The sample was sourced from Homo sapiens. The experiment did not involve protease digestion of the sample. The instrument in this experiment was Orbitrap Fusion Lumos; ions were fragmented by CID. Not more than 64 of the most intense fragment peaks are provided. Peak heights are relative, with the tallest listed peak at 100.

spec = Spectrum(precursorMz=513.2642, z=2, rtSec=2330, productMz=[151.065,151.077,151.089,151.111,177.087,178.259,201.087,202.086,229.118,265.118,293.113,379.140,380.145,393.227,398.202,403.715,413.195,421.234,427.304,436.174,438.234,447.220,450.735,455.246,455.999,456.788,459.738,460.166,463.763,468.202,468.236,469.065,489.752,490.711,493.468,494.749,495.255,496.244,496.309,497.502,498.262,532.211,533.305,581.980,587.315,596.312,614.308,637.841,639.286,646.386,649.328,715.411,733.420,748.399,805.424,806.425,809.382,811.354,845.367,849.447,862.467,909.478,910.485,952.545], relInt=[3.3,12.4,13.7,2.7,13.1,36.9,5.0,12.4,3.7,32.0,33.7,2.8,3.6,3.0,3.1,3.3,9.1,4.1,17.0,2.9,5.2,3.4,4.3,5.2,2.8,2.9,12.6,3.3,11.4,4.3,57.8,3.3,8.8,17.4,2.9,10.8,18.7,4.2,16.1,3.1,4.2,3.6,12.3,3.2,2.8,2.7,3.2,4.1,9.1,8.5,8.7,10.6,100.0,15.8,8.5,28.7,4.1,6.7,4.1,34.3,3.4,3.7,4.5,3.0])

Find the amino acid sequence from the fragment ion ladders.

The neutral mass calculated from the precursor m/z 513.2642 and charge 2+ is 1024.514 Da.

The y-ion series, read from the C-terminus, with a start of 19.018 (water plus a proton):
y2 177.087: +158.069 = possibly A + S, or G + T (order not shown)
y 533.305: +356.218 = a gap (residues unknown)
y 646.386: +113.081 = L/I
y 733.420: +87.034 = S
y 862.467: +129.047 = E
Between the last y ion and the whole peptide (MH+): 163.05 = Y

From the N-terminus, the b series, with one proton (1.007) as its origin:
b2 293.113: +292.106 = possibly E + Y (order not shown)
b3 380.145: +87.032 = S
b5 649.328: +269.183 = possibly L/I + R (order not shown)
b6 748.399: +99.071 = V
b7 849.447: +101.048 = T
MH+ less water exceeds the last b ion by 158.06, corresponding to possibly A + S, or G + T (order not shown)

b 649.328 plus y 533.305 differs from the neutral mass plus two protons by 156.10 = R

What the steps support is YESLRVT(158.069 Da); they leave the rest open. I and L are not distinguished.

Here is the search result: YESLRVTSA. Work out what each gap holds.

SA accounts for the 158.069 gap (calc. 158.069).
Total: 1024.519 Da calculated, 1024.514 Da from the precursor.

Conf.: fairly confident
Fragment matches:
y7+: 733.42
b7+: 849.45
b2+: 293.11
a2+: 265.12
b6+: 748.40
y2+: 177.09
b8-H2O++: 459.74
y5+: 533.31
y7-H2O+: 715.41
b5+: 649.33
y6+: 646.39
b3+: 380.15
y8+: 862.47